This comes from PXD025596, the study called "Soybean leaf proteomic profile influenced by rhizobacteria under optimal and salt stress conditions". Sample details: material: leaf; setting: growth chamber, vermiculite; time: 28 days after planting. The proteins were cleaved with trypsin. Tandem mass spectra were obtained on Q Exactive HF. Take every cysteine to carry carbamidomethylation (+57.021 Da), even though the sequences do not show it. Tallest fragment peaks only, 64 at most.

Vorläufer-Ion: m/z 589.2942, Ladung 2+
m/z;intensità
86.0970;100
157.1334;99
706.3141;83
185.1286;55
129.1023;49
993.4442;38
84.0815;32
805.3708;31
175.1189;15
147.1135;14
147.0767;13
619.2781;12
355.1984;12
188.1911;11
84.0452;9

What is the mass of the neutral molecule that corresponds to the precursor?
Taking the proton mass 1.00728 off the m/z and then multiplying by 2 gives 1176.574 Da.

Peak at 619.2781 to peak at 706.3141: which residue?
Gap: 87.0360 | Match: serine (S) | Residue mass: 87.0320

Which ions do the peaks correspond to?
175.1189 → y1
619.2781 → y5
706.3141 → y6
805.3708 → y7
993.4442 → y9
185.1286 → b2
355.1984 → b4-H2O
157.1334 → a2
84.0452 → imm Q-NH3
86.0970 → imm L/I

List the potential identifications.
AISTVSSDNQR
Probability correct: 99%
Other contenders: none in contention

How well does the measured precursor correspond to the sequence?
The expected m/z is 589.2940, making the error +0.3 ppm.

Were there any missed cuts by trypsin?
There are none.

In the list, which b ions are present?
b2.